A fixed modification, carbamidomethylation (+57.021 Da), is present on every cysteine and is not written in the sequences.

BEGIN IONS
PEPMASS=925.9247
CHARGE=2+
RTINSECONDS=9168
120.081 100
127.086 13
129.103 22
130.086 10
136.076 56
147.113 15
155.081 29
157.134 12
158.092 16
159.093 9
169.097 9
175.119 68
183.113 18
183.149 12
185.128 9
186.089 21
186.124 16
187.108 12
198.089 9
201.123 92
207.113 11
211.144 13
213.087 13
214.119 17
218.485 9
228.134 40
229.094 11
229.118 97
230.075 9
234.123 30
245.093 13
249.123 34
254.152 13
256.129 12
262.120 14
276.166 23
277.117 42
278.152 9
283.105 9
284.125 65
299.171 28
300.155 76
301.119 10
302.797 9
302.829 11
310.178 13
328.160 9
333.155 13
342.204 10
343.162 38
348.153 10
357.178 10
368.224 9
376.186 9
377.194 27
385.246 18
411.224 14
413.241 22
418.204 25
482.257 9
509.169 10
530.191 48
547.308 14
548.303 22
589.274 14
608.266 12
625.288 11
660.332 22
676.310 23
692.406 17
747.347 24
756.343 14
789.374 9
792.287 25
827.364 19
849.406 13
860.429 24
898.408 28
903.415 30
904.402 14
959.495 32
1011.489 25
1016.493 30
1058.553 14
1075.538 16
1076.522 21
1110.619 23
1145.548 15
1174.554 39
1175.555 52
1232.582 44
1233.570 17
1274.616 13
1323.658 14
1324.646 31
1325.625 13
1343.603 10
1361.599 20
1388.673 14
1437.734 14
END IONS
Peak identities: 175.119: y1 | 418.204: y3 | 660.332: y5 | 789.374: y6 | 903.415: y7 | 1016.493: y8 | 1145.548: y9 | 1232.582: y10 | 1361.599: y11 | 229.118: b2 | 343.162: b3 | 158.092: y1-NH3 | 1343.603: y11-H2O | 201.123: a2 | 357.178: int(ELN) | 120.081: imm F
Potential peptides:
  DLNFESELNELENER (very strong)
Modifications: none; Molecular formula: C77H119N21O32; Calculated mass: 1849.8330 Da; Precursor mass error: +1.0 ppm; Bond coverage: 11 of 14; Taxon: Proteus mirabilis; Neutral mass: 1849.835 Da
Probable second peptide in the scan: FEANNVYLAAMYGETR [z=2] - 276.166: y2 | 277.117: b2 | 348.153: b3 | 898.408: y8 | 1011.489: y9 | 1174.554: y10

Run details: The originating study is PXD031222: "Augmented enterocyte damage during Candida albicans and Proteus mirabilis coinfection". Species in the dataset: Candida albicans and Proteus mirabilis HI4320. The study asks why coinfection of enterocytes with Candida albicans and Proteus mirabilis causes more host cell damage than either microbe alone. For proteomics, P. mirabilis was grown in plain cell culture medium (KBM) or in Candida-conditioned KBM (CCM) for 5 h. Bacterial pellets (proteome) and supernatants (secretome) were analysed to compare hemolysin HpmA abundance. Conditions of this sample: strain: HI4320; medium: KBM cell culture medium; treatment: none (unconditioned medium); time: 5 h. The enzyme used for digestion was trypsin. The instrument in this experiment was Q Exactive HF.